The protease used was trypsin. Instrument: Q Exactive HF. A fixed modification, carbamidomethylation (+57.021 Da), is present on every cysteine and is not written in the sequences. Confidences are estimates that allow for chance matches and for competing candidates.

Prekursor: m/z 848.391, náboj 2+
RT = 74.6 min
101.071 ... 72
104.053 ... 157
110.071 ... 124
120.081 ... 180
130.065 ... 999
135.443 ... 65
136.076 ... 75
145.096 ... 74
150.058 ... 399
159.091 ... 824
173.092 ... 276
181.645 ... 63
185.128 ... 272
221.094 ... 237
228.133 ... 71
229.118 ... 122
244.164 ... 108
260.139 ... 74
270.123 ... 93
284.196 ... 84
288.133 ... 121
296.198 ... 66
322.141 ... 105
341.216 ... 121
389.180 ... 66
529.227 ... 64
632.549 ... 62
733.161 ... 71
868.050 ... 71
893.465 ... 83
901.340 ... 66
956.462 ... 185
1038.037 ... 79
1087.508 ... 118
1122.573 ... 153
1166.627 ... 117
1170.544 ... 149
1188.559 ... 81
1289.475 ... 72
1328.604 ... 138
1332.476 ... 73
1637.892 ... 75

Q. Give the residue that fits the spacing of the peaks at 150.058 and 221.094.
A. Gap: 71.036 | Match: alanine (A) | Residue mass: 71.037

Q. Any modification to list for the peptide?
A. Nope.

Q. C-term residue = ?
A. M (methionine).

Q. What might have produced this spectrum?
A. IAVGIDNESGMTWTAM, high

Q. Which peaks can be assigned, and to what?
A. 159.091 [imm. W]; 150.058 [y1]; 173.092 [internal TA]; 185.128 [b2]; 221.094 [y2]; 956.462 [b10]; 104.053 [imm. M]; 1170.544 [b12-H2O]; 229.118 [internal ID]; 341.216 [b4]; 288.133 [internal TW]; 1087.508 [b11]; 322.141 [y3]; 270.123 [internal TW-H2O]; 284.196 [b3]; 1188.559 [b12]; 260.139 [internal TW-CO]; 145.096 [internal TA-CO]; 228.133 [internal AVG]; 389.180 [internal TWT]

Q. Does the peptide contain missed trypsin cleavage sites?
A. No site was missed.

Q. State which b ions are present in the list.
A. b2, b3, b4, b10, b11 and b12.

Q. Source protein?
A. Cytolysin tenebrosin-B (P30834, Actinia tenebrosa), residues 68 to 83.